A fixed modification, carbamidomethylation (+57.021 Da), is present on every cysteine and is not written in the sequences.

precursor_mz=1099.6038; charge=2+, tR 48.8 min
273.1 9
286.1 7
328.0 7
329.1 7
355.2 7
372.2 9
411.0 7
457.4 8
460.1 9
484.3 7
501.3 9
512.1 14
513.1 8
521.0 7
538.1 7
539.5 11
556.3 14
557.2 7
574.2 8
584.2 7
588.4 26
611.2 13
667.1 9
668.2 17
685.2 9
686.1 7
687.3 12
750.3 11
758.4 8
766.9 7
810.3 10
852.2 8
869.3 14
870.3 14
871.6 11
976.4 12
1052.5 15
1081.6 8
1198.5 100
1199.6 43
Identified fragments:
460.1	y4
588.4	y5
687.3	y6
758.4	y7
871.6	y8
1198.5	y11
574.2	b6
372.2	y3-17
286.1	b3-18
457.4	b5-18
556.3	b6-18
685.2	b7-18
869.3	b9-18
1199.6	y11+i
Proposed peptide: TTTGNVELAIPDDLAVKAELK (90%)
Elemental formula: C96H164N24O34; Monoisotopic mass: 2197.1842 Da; Precursor error: +4.0 ppm; Share of listed intensity explained: 53%; Backbone bonds with an ion: 7 of 20; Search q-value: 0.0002; Protein match: Uncharacterized protein YvlB (yvlB, O34628)

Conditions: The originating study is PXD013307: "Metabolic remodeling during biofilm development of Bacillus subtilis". Organism(s): Bacillus subtilis subsp. subtilis NCIB 3610 = ATCC 6051 = DSM 10. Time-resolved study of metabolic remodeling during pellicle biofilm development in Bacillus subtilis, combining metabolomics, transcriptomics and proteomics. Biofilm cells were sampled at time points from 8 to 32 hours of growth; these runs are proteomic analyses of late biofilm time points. Enzymatic digestion was performed using trypsin. Fragmentation = HCD. Fragment tolerance: 0.5 m/z.